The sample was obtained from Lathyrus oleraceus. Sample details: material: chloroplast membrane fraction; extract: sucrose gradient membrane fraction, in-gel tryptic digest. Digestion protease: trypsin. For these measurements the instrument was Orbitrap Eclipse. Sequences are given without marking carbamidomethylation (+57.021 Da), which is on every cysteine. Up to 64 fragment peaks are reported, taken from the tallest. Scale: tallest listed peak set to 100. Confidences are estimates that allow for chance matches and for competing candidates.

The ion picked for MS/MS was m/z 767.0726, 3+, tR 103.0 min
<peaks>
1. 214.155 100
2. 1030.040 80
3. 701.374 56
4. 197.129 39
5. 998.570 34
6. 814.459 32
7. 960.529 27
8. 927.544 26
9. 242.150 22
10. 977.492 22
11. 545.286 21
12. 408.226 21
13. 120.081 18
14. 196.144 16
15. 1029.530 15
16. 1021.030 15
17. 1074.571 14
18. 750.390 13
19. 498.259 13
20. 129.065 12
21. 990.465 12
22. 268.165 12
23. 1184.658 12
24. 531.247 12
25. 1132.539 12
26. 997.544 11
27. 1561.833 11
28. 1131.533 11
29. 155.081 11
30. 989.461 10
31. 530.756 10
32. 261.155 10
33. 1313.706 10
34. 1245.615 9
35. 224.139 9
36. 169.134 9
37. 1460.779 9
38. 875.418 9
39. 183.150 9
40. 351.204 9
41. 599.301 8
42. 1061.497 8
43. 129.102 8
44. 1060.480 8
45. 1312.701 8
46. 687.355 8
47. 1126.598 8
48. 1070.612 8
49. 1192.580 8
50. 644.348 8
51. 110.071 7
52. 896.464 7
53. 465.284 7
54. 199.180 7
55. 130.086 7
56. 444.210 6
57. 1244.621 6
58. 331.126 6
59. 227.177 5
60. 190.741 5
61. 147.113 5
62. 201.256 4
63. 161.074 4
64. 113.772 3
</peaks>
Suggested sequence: QIPGLTETFENAALIGVHFGGK (confidence 0.99)
Molecular formula: C105H163N27O31
Monoisotopic mass: 2298.2008 Da
Precursor mass error: -2.1 ppm
Share of listed intensity explained: 51%
Backbone bonds with an ion: 11 of 21
Organism: Pisum sativum
Measured neutral mass: 2298.196 Da
Interpreted peaks: immonium H 110.07, immonium F 120.08, y1-H2O 129.10, y1-NH3 130.09, y1 147.11, internal PG 155.08, internal LI-CO 199.18, a2 214.16, b2-H2O 224.14, internal LI 227.18, b2 242.15, y3 261.16, internal IPG 268.17, y4 408.23, internal PGLTE 498.26, y5 545.29, internal PGLTET 599.30, y6 644.35, y7 701.37, y8 814.46, y9 927.54, y10 998.57, y20-NH3++ 1021.03, y20++ 1029.53, y13 1312.70, y13 iso1 1313.71